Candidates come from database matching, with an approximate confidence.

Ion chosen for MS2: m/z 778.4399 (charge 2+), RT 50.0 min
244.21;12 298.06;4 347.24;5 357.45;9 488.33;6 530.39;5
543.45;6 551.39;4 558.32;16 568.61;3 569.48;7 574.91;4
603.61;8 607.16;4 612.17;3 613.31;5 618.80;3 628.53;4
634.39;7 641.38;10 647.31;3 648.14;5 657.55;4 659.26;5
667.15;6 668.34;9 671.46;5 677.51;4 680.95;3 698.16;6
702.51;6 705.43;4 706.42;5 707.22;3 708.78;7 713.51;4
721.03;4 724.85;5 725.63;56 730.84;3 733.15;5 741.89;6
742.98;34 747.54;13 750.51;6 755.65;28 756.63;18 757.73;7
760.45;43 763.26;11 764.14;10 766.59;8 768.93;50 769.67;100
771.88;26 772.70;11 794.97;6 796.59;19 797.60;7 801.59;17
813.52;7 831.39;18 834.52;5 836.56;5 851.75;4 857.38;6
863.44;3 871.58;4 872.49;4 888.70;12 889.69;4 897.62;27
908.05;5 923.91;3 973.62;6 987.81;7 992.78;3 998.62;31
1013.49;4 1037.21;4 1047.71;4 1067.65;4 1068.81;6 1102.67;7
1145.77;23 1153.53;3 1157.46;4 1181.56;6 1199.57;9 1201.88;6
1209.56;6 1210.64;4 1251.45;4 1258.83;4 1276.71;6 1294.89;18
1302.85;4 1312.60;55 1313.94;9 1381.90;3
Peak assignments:
- 244.21: y2
- 357.45: y3
- 628.53: y6
- 725.63: y7
- 796.59: y8
- 897.62: y9
- 998.62: y10
- 1145.77: y11
- 1258.83: y12
- 742.98: y14(2+)
- 558.32: b5
- 760.45: b7
- 831.39: b8
- 1199.57: b12
- 1312.60: b13
- 641.38: b6-H2O
- 813.52: b8-H2O
- 1294.89: b13-H2O
- 530.39: a5
- 769.67: prec-H2O(2+)
- 797.60: y8 M+1
Assignment: APELFTTAPSLAIPK (high, 99%)
Theoretical neutral mass: 1554.8657 Da
Error: -0.3 ppm
Cleavages seen: 10 of 14
Observed mass: 1554.865 Da

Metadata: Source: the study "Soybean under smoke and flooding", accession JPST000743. Sample details: organism: Glycine max. The enzyme used for digestion was trypsin. For these measurements the instrument was LTQ Orbitrap. Fragments were measured at unit resolution, so match them within 0.5 m/z.